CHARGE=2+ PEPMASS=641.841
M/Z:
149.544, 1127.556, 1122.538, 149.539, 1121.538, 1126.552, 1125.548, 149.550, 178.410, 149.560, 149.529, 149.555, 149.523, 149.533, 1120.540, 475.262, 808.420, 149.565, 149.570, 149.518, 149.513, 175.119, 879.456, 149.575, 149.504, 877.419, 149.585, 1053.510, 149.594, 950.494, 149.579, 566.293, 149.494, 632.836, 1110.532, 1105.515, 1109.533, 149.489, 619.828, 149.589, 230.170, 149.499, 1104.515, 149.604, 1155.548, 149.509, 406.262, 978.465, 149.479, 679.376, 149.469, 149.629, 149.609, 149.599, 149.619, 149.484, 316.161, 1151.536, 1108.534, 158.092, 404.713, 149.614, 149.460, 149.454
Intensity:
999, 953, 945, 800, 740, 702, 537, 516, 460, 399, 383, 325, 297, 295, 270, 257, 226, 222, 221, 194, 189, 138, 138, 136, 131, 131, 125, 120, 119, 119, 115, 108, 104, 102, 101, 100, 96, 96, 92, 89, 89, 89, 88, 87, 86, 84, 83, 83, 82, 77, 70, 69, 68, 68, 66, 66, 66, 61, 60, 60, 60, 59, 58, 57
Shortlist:
* [+304.2071]-TC[+57.0215]LEAATGR | 0.90
Modified residues: a TMTpro tag on the N-terminus and carbamidomethylation on C2
Chemical formula: C46[13C]7H92N14[15N]2O18S
Monoisotopic mass: 1281.6672 Da
Explained intensity: 11%
Bonds covered: 7 of 8
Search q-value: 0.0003
From protein: Aminopeptidase B (RNPEP, Q9H4A4)
Residues: 368-376
Protein's organism: Homo sapiens
Cleavage: one end was not made by the enzyme
Interpreted peaks: 175.12 -> y1; 475.26 -> y5; 877.42 -> y8; 406.26 -> b1; 566.29 -> b2; 679.38 -> b3; 808.42 -> b4; 879.46 -> b5; 950.49 -> b6; 158.09 -> y1-NH3; 316.16 -> y3-NH3; 632.84 -> precursor-H2O++

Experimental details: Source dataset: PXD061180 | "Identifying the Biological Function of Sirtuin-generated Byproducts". Sample species: Homo sapiens. Sample details: strain: HCT116; material: cell lysate; extract: soluble fraction after 48-58 °C heat gradient; multiplexed treatments: water control, O-acetyl-ADP-ribose, ADP-ribose, nicotinamide, NAD, AMP (1 mM each). The protease used was trypsin. Fragmentation was carried out by HCD, with Orbitrap Fusion Lumos as the instrument.